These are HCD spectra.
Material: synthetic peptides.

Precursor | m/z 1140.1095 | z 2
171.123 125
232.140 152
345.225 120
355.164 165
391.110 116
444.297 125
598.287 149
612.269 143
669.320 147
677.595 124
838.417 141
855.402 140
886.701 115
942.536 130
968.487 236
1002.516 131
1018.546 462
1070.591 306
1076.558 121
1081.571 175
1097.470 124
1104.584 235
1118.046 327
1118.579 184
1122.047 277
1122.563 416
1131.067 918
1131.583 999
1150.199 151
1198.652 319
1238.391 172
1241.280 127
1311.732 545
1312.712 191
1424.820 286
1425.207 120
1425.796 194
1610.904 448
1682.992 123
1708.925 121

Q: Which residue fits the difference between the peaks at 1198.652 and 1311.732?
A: The observed gap, 113.080, agrees with the residue mass of leucine or isoleucine (L/I), 113.084.

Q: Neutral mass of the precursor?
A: In daltons, 2278.204, from (m/z − 1.00728) × 2.

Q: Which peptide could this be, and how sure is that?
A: KDPEQAWLLQQQLQEVLGR
Est. probability: 99%

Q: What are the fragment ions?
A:
232.14,y2
345.23,y3
444.30,y4
942.54,y8
1070.59,y9
1198.65,y10
1311.73,y11
1424.82,y12
1610.90,y13
1018.55,y17 2+
598.29,b5
669.32,b6
855.40,b7
968.49,b8
1081.57,b9
1131.58,p-NH3 2+
355.16,PEQ internal

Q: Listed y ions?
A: y2, y3, y4, y8, y9, y10, y11, y12, y13 and y17.

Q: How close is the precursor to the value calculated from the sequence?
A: theoretical_mz=1140.1108; error=-1.1 ppm.